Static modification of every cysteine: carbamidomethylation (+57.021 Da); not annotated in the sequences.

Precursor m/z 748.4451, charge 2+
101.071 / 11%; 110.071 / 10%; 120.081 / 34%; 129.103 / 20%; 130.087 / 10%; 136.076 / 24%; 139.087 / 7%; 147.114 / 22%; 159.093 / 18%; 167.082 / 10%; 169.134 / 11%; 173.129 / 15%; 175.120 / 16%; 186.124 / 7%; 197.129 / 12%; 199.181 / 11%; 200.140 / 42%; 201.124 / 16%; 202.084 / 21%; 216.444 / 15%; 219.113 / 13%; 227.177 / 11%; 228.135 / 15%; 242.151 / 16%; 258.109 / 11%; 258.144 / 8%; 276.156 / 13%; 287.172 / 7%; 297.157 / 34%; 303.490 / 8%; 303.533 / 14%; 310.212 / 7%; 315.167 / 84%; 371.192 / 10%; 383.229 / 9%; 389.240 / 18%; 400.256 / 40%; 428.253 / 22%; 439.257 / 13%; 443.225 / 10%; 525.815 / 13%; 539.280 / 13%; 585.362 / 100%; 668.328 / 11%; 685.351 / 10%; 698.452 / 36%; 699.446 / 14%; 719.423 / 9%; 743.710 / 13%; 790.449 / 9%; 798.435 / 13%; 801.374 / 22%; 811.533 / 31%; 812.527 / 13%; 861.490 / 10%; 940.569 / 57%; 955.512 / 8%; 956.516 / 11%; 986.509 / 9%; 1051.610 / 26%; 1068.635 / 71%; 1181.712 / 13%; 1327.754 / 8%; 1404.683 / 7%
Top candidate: ISNIQEILPVLEK (99%)
Elemental formula: C68H118N16O21
Mass error: +6.6 ppm
Measured neutral mass: 1494.876 Da
Residues the ladder does not order: I1-S2, P9-V10
Marked peaks: y_1 147.114; y_2 276.156; y_3 389.240; y_5 585.362; y_6 698.452; y_7 811.533; y_8 940.569; y_9 1068.635; y_10 1181.712; b_2 201.124; b_3 315.167; b_4 428.253; b_6 685.351; b_7 798.435; y_1-H2O 129.103; y_1-NH3 130.087; y_2-H2O 258.144; y_9-NH3 1051.610; y_9-H2O²⁺ 525.815; b_3-H2O 297.157; b_5-NH3 539.280; b_6-NH3 668.328; a_2 173.129; a_3 287.172; a_4 400.256; int. PV-CO 169.134; int. PV 197.129; int. IL-CO 199.181; int. NI-CO 200.140; int. SN 202.084; int. IL 227.177; int. NI 228.135; int. IQ 242.151; int. QE 258.109; int. LPV 310.212; int. IQE 371.192; int. PVLE 439.257; int. SNIQ 443.225; imm(Q) 101.071

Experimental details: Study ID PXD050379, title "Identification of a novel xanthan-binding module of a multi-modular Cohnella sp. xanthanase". The analysed material came from Cohnella sp. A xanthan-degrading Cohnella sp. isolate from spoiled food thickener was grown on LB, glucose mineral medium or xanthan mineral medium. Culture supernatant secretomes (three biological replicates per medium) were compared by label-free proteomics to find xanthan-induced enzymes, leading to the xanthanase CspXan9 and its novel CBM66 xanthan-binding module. Proteins were subjected to digestion with trypsin. These are HCD spectra acquired on Q Exactive HF.